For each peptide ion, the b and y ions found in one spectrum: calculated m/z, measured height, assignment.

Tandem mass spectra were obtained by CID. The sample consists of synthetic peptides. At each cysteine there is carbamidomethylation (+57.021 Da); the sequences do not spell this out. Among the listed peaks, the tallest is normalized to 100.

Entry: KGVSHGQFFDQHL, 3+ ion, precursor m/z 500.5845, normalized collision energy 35
```
186.124;2 = b2,
255.145;2 = b5^2,
269.161;6 = y2,
283.656;6 = b6^2,
285.192;2 = b3,
330.161;3 = y5^2,
347.685;15 = b7^2,
372.224;1 = b4,
397.219;17 = y3,
403.695;4 = y6^2,
421.219;15 = b8^2,
467.725;3 = y7^2,
509.283;8 = b5,
512.246;9 = y4,
552.267;50 = b10^2,
564.765;4 = y9^2,
566.305;6 = b6,
608.281;17 = y10^2,
616.296;27 = b11^2,
657.815;4 = y11^2,
659.315;19 = y5,
684.826;14 = b12^2,
686.326;100 = y12^2,
694.363;7 = b7,
806.383;19 = y6,
841.432;2 = b8,
991.463;4 = y8,
1103.527;2 = b10
```

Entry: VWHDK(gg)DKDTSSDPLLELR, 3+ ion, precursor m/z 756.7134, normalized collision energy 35
```
269.624;1 = b4^2,
286.155;7 = b2,
288.203;12 = y2,
370.737;12 = y6^2,
417.246;13 = y3,
423.214;12 = b3,
428.250;3 = y7^2,
448.206;5 = b6^2,
471.766;4 = y8^2,
512.254;7 = b7^2,
515.282;4 = y9^2,
530.330;10 = y4,
538.241;7 = b4,
565.806;7 = y10^2,
569.767;29 = b8^2,
620.291;22 = b9^2,
623.320;6 = y11^2,
643.414;15 = y5,
663.807;45 = b10^2,
687.367;6 = y12^2,
707.323;24 = b11^2,
740.466;100 = y6,
744.881;52 = y13^2,
764.837;4 = b12^2,
780.379;4 = b5,
813.363;7 = b13^2,
855.493;19 = y7,
865.950;6 = y14^2,
869.905;9 = b14^2,
895.406;3 = b6,
923.463;22 = y15^2,
926.447;10 = b15^2,
942.525;22 = y8,
990.969;20 = b16^2,
991.993;34 = y16^2,
1023.501;4 = b7,
1029.557;13 = y9,
1047.510;11 = b17^2,
1085.032;4 = y17^2,
1130.605;10 = y10,
1138.528;3 = b8,
1239.575;2 = b9,
1245.632;5 = y11,
1413.639;1 = b11,
1528.666;2 = b12
```

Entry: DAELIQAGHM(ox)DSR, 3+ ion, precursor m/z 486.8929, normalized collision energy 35
```
187.071;14 = b2,
262.151;7 = y2,
316.114;18 = b3,
331.140;3 = y5^2,
359.650;9 = y6^2,
395.169;9 = y7^2,
429.198;18 = b4,
459.198;27 = y8^2,
468.233;2 = b9^2,
515.740;92 = y9^2,
524.213;4 = y4,
542.282;9 = b5,
572.282;51 = y10^2,
599.264;3 = b11^2,
636.804;100 = y11^2,
670.341;2 = b6,
741.378;2 = b7
```

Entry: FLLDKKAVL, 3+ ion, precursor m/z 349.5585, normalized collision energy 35
```
132.102;6 = y1,
261.160;23 = b2,
279.702;43 = y5^2,
337.216;3 = y6^2,
374.244;1 = b3,
393.758;100 = y7^2,
430.302;2 = y4,
450.300;54 = y8^2,
458.287;11 = b8^2,
489.271;13 = b4,
558.397;2 = y5,
673.424;2 = y6
```

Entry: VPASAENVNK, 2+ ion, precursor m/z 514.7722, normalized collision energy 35
```
147.113;1 = y1,
197.128;16 = b2,
261.156;4 = y2,
268.166;6 = b3,
355.198;7 = b4,
360.224;7 = y3,
381.193;6 = y7^2,
416.712;4 = y8^2,
426.235;4 = b5,
465.238;100 = y9^2,
474.267;16 = y4,
555.277;4 = b6,
603.310;19 = y5,
669.320;7 = b7,
674.347;21 = y6,
761.379;29 = y7,
768.389;9 = b8,
832.416;71 = y8,
882.432;13 = b9,
929.469;96 = y9
```

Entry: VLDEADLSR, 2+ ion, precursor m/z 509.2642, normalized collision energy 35
```
175.119;3 = y1,
213.160;19 = b2,
262.151;6 = y2,
281.153;2 = y5^2,
328.187;8 = b3,
345.674;3 = y6^2,
375.235;7 = y3,
403.188;3 = y7^2,
457.229;7 = b4,
459.730;9 = y8^2,
490.262;20 = y4,
528.266;5 = b5,
561.299;15 = y5,
643.293;6 = b6,
690.342;11 = y6,
756.377;5 = b7,
805.369;100 = y7,
843.409;3 = b8,
918.453;5 = y8
```

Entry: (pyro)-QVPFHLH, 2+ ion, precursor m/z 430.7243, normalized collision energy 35
```
156.077;5 = y1,
211.108;1 = b2,
269.161;4 = y2,
308.160;3 = b3,
325.674;100 = y5^2,
406.220;8 = y3,
553.288;6 = y4,
592.288;4 = b5,
650.341;6 = y5,
705.372;4 = b6
```

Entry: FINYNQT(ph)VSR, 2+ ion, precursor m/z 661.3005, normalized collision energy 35
```
261.160;15 = b2,
262.151;21 = y2,
361.219;12 = y3,
375.203;26 = b3,
392.671;2 = y6^2,
474.203;6 = y7^2,
531.224;43 = y8^2,
538.266;20 = b4,
542.233;8 = y4,
587.766;11 = y9^2,
652.309;100 = b5,
670.292;4 = y5,
780.367;8 = b6,
784.335;31 = y6,
947.398;28 = y7,
1060.450;4 = b8,
1061.441;50 = y8,
1147.482;3 = b9,
1174.525;14 = y9
```